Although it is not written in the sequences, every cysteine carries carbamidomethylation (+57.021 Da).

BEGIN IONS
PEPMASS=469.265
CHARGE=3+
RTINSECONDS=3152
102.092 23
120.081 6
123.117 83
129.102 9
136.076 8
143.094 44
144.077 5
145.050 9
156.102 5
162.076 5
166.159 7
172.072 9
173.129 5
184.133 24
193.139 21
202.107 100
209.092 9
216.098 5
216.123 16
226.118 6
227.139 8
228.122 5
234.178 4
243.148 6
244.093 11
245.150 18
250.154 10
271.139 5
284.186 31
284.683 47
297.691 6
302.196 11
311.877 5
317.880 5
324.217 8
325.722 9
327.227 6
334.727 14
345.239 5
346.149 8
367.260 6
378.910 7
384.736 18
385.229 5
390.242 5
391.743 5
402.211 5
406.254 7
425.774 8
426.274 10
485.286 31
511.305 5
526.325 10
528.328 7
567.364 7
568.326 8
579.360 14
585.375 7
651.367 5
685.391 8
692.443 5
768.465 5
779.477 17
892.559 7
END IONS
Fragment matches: 129.102 = y1-H2O; 136.076 = Y immonium; 144.077 = a2; 172.072 = b2; 243.148 = a3; 271.139 = b3; 390.242 = y6²⁺; 511.305 = y8²⁺; 568.326 = y9²⁺; 579.360 = y4; 692.443 = y5; 779.477 = y6; 892.559 = y7
ID: NGVNELSIYLRK (confidence 90%)
Share of listed intensity explained: 12%; Bond coverage: 7 of 11; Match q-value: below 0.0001; Neutral mass: 1404.773 Da; Residues whose order the peaks leave open: N1-G2, Y9-K12

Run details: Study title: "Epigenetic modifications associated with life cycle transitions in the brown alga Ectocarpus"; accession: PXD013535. Taxon: Ectocarpus siliculosus. Sample details: strain: Ec32; material: histones from isolated nuclei; extract: acid-extracted histones, SDS-PAGE gel band, protease digest. Enzyme used for proteolysis: trypsin. Instrument: Q Exactive HF-X; fragmentation: HCD.